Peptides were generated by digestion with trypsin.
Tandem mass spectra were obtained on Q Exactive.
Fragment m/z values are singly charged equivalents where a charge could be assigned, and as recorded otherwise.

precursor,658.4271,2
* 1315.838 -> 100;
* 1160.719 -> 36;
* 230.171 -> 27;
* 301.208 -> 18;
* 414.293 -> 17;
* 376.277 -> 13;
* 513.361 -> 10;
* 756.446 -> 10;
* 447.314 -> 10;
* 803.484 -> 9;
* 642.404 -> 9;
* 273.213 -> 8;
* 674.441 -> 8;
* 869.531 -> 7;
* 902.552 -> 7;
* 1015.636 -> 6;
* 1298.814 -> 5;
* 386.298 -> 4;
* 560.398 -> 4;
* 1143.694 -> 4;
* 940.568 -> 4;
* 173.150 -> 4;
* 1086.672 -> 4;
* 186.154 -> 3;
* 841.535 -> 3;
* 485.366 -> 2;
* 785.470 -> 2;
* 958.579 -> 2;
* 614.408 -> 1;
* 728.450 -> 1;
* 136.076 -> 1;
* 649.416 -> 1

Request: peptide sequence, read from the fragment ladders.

Charge 2+ and m/z 658.4271 put the neutral mass of the precursor at 1314.840 Da.

y ladder, read from the C-terminal end, beginning with water plus a proton (19.018):
y1 376.277: +357.259 = K(+229.16)
y2 447.314: +71.037 = A
y3 560.398: +113.084 = L/I
y4 674.441: +114.043 = N
y5 803.484: +129.043 = E
y6 902.552: +99.068 = V
y7 1015.636: +113.084 = L/I
From the end of the y ladder to the whole peptide (MH+): 300.21 = A with the terminal +229.16

b series, N-terminal end first, starting from the mass of a proton (1.007):
b1 301.208: +300.201 = A with the terminal +229.16
b2 414.293: +113.085 = L/I
b3 513.361: +99.068 = V
b4 642.404: +129.043 = E
b5 756.446: +114.042 = N
b6 869.531: +113.085 = L/I
b7 940.568: +71.037 = A
What remains between the final b ion and the whole peptide (MH+, less water)? 357.27 = K(+229.16)

Peptide matched to the spectrum: [TMT6plex]-ALVENLAK[TMT6plex], computed mass 1314.828 Da. Caveat: nothing in these steps tells L from I.

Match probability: 90%
Ions assigned:
y1: 376.277
y2: 447.314
y3: 560.398
y4: 674.441
y5: 803.484
y6: 902.552
y7: 1015.636
b1: 301.208
b2: 414.293
b3: 513.361
b4: 642.404
b5: 756.446
b6: 869.531
b7: 940.568
y5-H2O: 785.470
a1: 273.213
a2: 386.298
a3: 485.366
a4: 614.408
a5: 728.450
a6: 841.535
precursor-H2O++: 649.416
precursor: 1315.838
intact tag: 230.171